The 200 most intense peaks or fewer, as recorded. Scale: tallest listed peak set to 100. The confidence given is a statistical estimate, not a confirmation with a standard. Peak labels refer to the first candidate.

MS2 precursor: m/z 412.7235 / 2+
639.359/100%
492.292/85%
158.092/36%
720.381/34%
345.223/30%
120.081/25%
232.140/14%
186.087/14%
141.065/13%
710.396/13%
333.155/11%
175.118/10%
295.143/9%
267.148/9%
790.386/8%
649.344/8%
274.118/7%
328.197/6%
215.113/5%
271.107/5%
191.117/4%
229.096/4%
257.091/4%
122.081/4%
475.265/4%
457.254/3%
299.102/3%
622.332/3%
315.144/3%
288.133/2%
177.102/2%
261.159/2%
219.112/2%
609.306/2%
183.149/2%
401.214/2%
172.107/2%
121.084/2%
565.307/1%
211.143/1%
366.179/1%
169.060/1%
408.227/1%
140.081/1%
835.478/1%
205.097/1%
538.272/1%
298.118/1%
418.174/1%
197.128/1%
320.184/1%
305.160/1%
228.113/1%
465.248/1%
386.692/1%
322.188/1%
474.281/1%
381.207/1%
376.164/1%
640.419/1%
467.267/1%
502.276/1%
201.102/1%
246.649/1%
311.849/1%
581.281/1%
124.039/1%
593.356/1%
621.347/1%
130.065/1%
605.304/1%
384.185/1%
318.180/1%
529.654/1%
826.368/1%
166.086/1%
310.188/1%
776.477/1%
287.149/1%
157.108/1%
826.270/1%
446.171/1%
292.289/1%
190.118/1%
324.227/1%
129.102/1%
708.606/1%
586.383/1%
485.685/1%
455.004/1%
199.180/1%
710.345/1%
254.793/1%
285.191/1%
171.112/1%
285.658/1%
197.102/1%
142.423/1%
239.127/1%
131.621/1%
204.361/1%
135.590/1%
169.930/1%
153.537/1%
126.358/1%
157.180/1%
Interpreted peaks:
y1 +R 175.118
y2 +G 232.140
y3 +I 345.223
y4 +F 492.292
y4++ 246.649
y5 +F 639.359
y5++ 320.184
y6 +A 710.396
b2 +NA 186.087
b3 +F 333.155
y1-H2O 157.108
y2-NH3 215.113
y3-NH3 328.197
y4-H2O 474.281
y4-NH3 475.265
y5-NH3 622.332
b2-NH3 169.060
b3-H2O 315.144
a2 158.092
a3 305.160
internal IG 171.112
internal AF-CO 191.117
internal AF 219.112
internal FI 261.159
internal FF-CO 267.148
internal FF 295.143
internal FIG 318.180
internal AFF 366.179
internal FFI 408.227
internal FFIG 465.248
immonium F 120.081
immonium F iso1 121.084
Assignment: NAFFIGR (very strong)
PTMs: none
Formula: C39H57N11O9
Bonds covered: 6 of 6
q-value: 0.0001
Precursor neutral mass: 823.432 Da

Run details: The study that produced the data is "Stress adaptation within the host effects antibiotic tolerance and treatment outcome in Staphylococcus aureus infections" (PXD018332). This sample is of Staphylococcus aureus origin. Experimental condition: extract: insoluble protein fraction, trypsin digest. Digest: trypsin. Instrument = Q Exactive.